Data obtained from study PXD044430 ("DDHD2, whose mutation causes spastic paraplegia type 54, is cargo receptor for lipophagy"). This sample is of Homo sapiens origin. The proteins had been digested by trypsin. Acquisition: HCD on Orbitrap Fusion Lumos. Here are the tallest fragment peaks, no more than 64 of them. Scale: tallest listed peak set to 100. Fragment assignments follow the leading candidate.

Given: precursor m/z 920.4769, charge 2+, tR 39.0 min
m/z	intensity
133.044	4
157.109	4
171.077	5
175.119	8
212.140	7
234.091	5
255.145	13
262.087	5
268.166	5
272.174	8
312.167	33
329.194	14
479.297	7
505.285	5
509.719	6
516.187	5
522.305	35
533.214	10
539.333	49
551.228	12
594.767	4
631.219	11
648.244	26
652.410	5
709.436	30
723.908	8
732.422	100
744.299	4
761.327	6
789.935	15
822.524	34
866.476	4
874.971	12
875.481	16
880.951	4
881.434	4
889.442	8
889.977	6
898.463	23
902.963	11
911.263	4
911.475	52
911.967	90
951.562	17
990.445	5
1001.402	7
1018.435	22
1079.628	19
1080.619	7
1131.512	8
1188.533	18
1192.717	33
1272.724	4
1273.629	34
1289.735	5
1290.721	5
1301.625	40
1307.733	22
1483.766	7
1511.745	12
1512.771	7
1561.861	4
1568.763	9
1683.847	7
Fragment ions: 175.119 y1; 272.174 y2; 329.194 y3; 539.333 y5; 652.410 y6; 709.436 y7; 822.524 y8; 951.562 y9; 1079.628 y10; 1192.717 y11; 1307.733 y12; 732.422 y13^2; 789.935 y14^2; 262.087 b2; 533.214 b4; 648.244 b5; 761.327 b6; 1018.435 b8; 509.719 b8^2; 1131.512 b9; 1188.533 b10; 594.767 b10^2; 1301.625 b11; 1511.745 b13; 1568.763 b14; 157.109 y1-H2O; 255.145 y2-NH3; 312.167 y3-NH3; 522.305 y5-NH3; 1289.735 y12-H2O; 1290.721 y12-NH3; 723.908 y13-NH3^2; 516.187 b4-NH3; 631.219 b5-NH3; 744.299 b6-NH3; 1001.402 b8-NH3; 133.044 a1; 234.091 a2; 1273.629 a11; 1483.766 a13; 911.475 precursor-H2O^2; 911.967 precursor-NH3^2; 268.166 internal-GIP
Rank 1: C[+57.0215]TDRDLQEIGIPLGPR (99%)
Chemical formula: C77H130N24O26S
Calculated mass: 1838.9309 Da
Matched intensity: 84%
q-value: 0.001
Protein match: Triacylglycerol hydrolase DDHD2 (DDHD2, O94830)
Precursor neutral mass: 1838.939 Da
Specificity: one end was not made by the enzyme
Stretches of unproven order: C1-T2, P12-L13